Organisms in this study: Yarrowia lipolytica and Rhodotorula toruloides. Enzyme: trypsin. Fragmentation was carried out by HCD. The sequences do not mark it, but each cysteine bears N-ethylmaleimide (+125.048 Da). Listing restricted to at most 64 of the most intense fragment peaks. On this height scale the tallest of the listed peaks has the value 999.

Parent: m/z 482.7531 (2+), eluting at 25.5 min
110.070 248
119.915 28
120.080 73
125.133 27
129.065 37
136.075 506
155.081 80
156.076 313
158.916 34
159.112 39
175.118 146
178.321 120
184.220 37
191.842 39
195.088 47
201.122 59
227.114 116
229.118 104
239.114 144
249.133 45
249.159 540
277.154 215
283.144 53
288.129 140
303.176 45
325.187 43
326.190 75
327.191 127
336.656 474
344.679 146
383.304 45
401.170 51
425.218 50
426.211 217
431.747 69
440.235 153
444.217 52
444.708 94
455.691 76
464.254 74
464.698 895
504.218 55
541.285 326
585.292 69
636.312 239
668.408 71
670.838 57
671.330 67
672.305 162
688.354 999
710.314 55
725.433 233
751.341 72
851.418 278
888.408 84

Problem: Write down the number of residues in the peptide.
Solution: Length: 7 residues.

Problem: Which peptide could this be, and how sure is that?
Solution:
1. LYFTHQR [0.99]

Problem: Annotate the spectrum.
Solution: 688.354 is y5; 249.159 is a2; 136.075 is imm Y; 541.285 is y4; 851.418 is y6; 110.070 is imm H; 426.211 is y6++; 277.154 is b2; 440.235 is y3; 175.118 is y1; 344.679 is y5++; 239.114 is internal-TH; 120.080 is imm F; 671.330 is y5-NH3; 303.176 is y2